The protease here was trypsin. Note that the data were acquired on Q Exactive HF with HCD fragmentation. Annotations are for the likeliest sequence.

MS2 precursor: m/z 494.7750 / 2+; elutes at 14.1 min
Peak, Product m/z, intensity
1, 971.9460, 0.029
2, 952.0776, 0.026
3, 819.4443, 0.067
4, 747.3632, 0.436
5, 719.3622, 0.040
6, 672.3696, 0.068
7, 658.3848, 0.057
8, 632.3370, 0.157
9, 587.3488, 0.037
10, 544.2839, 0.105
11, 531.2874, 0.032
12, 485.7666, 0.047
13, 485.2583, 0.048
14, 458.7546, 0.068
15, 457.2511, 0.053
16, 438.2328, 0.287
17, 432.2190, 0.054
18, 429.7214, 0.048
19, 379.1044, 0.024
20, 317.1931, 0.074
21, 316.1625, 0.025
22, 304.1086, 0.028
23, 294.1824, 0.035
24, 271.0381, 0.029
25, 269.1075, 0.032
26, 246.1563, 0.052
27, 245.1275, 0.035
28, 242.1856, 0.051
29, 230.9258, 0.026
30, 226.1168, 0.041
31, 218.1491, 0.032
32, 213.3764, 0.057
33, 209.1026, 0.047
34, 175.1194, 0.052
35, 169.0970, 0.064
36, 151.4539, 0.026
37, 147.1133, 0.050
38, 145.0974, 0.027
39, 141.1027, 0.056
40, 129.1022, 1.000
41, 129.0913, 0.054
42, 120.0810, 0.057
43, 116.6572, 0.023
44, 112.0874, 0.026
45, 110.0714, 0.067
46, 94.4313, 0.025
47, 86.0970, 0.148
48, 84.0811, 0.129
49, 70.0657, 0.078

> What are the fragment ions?
ion	m/z
y1	175.1194
y2	246.1563
y3	317.1931
y4	432.2190
y5	531.2874
y6	632.3370
y7	747.3632
y8 2+	438.2328
b2	242.1856
y8-NH3 2+	429.7214
prec-H2O 2+	485.7666
imm(K-NH3)	84.0811
imm(L/I)	86.0970
imm(R-NH3)	112.0874

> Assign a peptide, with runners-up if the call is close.
IKDTVDAAR (confidence 99%)